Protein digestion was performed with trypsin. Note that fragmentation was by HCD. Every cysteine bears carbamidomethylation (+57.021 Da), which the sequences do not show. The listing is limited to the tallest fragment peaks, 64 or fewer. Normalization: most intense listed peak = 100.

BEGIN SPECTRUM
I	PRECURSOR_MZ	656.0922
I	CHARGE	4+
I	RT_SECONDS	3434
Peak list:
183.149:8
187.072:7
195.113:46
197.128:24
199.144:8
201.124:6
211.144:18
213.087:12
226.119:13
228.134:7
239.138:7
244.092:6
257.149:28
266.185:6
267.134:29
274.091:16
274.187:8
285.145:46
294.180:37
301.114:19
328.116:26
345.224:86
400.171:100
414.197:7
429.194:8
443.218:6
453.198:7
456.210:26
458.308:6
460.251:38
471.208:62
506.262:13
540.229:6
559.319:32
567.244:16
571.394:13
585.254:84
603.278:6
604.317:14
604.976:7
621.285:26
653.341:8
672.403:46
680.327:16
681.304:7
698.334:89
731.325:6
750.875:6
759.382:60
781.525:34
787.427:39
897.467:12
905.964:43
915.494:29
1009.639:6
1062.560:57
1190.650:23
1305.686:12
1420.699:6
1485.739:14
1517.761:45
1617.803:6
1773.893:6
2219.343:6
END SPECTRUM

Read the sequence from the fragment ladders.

The 4+ precursor at m/z 656.0922 corresponds to a neutral mass of 2620.340 Da.

In the y series, reading runs from the C-terminus and begins at water plus a proton (19.018):
y2 274.187: +255.169 = a gap (could be R + V, in either order)
y3 345.224: +71.037 = A
y4 460.251: +115.027 = D
y5 559.319: +99.068 = V
y6 672.403: +113.084 = L/I
y7 787.427: +115.024 = D
y8 915.494: +128.067 = Q
y9 1062.560: +147.066 = F
y10 1190.650: +128.090 = K
y11 1305.686: +115.036 = D
y12 1420.699: +115.013 = D
y13 1517.761: +97.062 = P
Step from the final y ion to the whole peptide (MH+): 1103.59 = an unread stretch

b series, N-terminal residue first, counted from a proton (1.007):
b2 285.145: +284.138 = a gap (could be F + H, in either order)
b3 400.171: +115.026 = D
b4 471.208: +71.037 = A
b5 585.254: +114.046 = N
b6 698.334: +113.080 = L/I

From b 698.334, y 1517.761 and the neutral mass: 406.26 = an unread stretch

Result: [gap 284.138]DANL[gap 406.26]PDDKFQDLVDA[gap 255.169], incomplete where a mass is shown. I and L are not distinguished.

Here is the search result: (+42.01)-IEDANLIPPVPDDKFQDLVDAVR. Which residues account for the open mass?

- (+42.01)-IE: calculated 284.137, observed 284.138
- IPPV: calculated 406.258, observed 406.26
- VR: calculated 255.170, observed 255.169
Whole peptide: calculated 2620.338 Da, measured 2620.340.

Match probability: 99%
Ion assignments: internal IP-28 (183.149) | internal DA (187.072) | internal PP (195.113) | internal PV (197.128) | internal IP (211.144) | internal PD (213.087) | internal NL (228.134) | internal QD (244.092) | a(2) (257.149) | b(2)-18 (267.134) | y(2) (274.187) | b(2) (285.145) | internal PPV (294.180) | internal DAN (301.114) | internal PDD (328.116) | y(3) (345.224) | b(3) (400.171) | internal DANL (414.197) | b(4)-18 (453.198) | internal PDDK (456.210) | y(4) (460.251) | b(4) (471.208) | internal PPVPD (506.262) | y(5) (559.319) | b(5)-18 (567.244) | b(5) (585.254) | internal PDDKF (603.278) | y(16)^3 (604.317) | internal PPVPDD (621.285) | y(11)^2 (653.341) | y(6) (672.403) | b(6)-18 (680.327) | b(6)-17 (681.304) | b(6) (698.334) | y(13)-17^2 (750.875) | y(13)^2 (759.382) | y(7) (787.427) | y(16)^2 (905.964) | y(8) (915.494) | y(9) (1062.560) | y(10) (1190.650) | y(11) (1305.686) | y(12) (1420.699) | y(13) (1517.761)